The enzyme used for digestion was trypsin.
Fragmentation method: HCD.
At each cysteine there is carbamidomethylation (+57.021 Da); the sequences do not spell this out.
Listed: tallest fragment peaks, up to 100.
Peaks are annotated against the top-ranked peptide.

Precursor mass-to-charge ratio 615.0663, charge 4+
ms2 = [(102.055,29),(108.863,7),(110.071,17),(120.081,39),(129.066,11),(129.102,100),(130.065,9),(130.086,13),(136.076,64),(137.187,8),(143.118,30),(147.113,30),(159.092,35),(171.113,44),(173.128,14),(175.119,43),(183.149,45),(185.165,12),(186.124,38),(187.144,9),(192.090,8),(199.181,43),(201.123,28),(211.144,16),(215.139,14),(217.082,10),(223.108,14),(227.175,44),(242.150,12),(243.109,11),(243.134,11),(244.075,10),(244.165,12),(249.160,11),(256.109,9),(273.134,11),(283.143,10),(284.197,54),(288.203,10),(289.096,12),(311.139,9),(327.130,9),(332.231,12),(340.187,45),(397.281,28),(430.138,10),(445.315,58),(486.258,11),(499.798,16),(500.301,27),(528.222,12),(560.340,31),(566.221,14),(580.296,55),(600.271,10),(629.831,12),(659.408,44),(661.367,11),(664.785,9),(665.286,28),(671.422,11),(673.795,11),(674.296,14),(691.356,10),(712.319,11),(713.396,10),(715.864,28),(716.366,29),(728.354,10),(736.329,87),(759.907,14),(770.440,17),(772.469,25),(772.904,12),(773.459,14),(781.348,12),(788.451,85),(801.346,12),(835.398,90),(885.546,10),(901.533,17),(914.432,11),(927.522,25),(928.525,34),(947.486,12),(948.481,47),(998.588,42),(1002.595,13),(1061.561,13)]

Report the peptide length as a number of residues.
Its length is 21 residues.

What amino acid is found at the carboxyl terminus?
The residue is lysine (K).

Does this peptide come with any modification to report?
Modifications to report: none.

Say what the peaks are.
102.055 [imm E]; 129.102 [y1-H2O]; 130.086 [y1-NH3]; 147.113 [y1]; 159.092 [imm W]; 289.096 [b2]; 332.231 [y3]; 340.187 [internal ELP]; 430.138 [b4-NH3]; 445.315 [y4]; 486.258 [internal KDEL]; 499.798 [y9²⁺]; 528.222 [b5-H2O]; 560.340 [y5]; 600.271 [b10-H2O²⁺]; 659.408 [y6]; 664.785 [b11-H2O²⁺]; 665.286 [b11-NH3²⁺]; 673.795 [b11²⁺]; 674.296 [b11²⁺ iso1]; 770.440 [y7-H2O]; 788.451 [y7]; 835.398 [b14²⁺]; 901.533 [y8]; 998.588 [y9]

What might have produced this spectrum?
QCTGVWNQKDELPIEVDLGKK
ID confidence: 99%
Runners-up: none

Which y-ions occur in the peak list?
y1, y3, y4, y5, y6, y7, y8 and y9.

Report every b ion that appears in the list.
b2, b11 and b14.

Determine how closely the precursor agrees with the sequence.
Calculated m/z: 615.0665; error: -0.4 ppm.